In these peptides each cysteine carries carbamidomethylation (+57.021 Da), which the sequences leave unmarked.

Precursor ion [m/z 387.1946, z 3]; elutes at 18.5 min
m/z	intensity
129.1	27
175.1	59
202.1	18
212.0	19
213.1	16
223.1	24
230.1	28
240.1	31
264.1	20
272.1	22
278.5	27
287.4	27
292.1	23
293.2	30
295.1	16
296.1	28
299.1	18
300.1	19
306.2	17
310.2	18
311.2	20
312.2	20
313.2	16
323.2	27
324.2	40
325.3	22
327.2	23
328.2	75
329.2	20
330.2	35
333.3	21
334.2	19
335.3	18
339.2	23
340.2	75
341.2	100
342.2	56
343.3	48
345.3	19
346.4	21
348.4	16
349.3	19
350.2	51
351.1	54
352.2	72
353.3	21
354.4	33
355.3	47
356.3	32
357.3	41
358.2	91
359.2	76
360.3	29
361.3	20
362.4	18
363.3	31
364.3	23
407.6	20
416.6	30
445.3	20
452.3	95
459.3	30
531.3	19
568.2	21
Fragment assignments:
ion	m/z
y1+	175.1
a3+	300.1
b3+	328.2
y6++	352.2
b6++	358.2
y4+	445.3
y8++	452.3
Proposed sequence: QQAEEEAAKR - 0.99
Modified residues: none | Calculated mass: 1158.5629 Da | Error: -0.8 ppm | Share of listed intensity explained: 20% | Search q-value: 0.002 | Source protein: Transmembrane protein (TCDM_02512, V5BLW5) | Protein positions: 121-130 | Taxon: Trypanosoma cruzi | Residues the ladder does not order: A7-K9

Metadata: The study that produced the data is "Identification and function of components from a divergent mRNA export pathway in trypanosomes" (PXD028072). The sample originates from Trypanosoma cruzi Dm28c. Experimental condition: strain: Dm28c; genotype: wild type. For digestion, trypsin was used. For these measurements the instrument was LTQ Orbitrap XL ETD. Fragments were measured at unit resolution, so match them within 0.5 m/z.